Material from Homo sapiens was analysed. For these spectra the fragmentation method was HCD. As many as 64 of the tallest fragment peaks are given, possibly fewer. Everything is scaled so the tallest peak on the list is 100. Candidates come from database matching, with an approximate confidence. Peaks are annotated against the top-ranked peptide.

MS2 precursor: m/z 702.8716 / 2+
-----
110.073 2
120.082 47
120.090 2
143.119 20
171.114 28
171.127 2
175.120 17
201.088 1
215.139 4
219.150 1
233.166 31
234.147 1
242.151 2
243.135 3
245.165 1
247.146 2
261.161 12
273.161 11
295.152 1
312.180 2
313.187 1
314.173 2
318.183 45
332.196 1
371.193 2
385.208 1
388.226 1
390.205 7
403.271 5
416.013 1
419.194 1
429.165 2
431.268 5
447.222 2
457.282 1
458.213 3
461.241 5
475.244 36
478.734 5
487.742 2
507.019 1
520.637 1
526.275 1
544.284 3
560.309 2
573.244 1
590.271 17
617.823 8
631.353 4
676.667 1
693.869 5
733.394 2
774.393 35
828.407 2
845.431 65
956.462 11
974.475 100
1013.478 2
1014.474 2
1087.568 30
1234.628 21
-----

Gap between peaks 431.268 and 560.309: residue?
Difference 129.041, in line with glutamate (E) (residue mass 129.043).

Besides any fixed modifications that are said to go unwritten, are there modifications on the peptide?
Nope.

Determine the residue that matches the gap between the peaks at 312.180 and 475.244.
The residue mass of tyrosine (Y) is 163.063, which matches the gap of 163.064.

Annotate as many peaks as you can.
y(8)+ = 974.48, y(7)+ = 845.43, imm(F) = 120.08, b(3)+ = 318.18, y(3)+ = 475.24, y(6)+ = 774.39, int FI-CO = 233.17, y(9)+ = 1087.57, b(2)+ = 171.11, y(10)+ = 1234.63, a(2)+ = 143.12, y(1)+ = 175.12, y(4)+ = 590.27, int FI = 261.16, y(8)-H2O+ = 956.46, y(10)++ = 617.82, int FIE = 390.21, y(8)-H2O++ = 478.73, a(4)+ = 403.27, int FIEA = 461.24, b(4)+ = 431.27, prec-H2O++ = 693.87, int IE-CO = 215.14, b(6)+ = 631.35, y(3)-NH3+ = 458.21, int IE = 243.14, y(9)++ = 544.28, y(2)+ = 312.18, int IEA = 314.17, b(5)+ = 560.31, y(7)-NH3+ = 828.41, imm(H) = 110.07, int VF = 247.15, int AALD = 371.19, y(8)++ = 487.74, int VF-CO = 219.15, int EA = 201.09, int IEAA = 385.21, y(4)-NH3+ = 573.24, y(2)-NH3+ = 295.15

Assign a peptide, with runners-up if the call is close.
AVFIEAALDYHR
Assignment confidence: 0.99
Close rivals: none

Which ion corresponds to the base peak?
mz=974.475; ion=y(8)+; description=the last 8 residues (EAALDYHR), charge 1+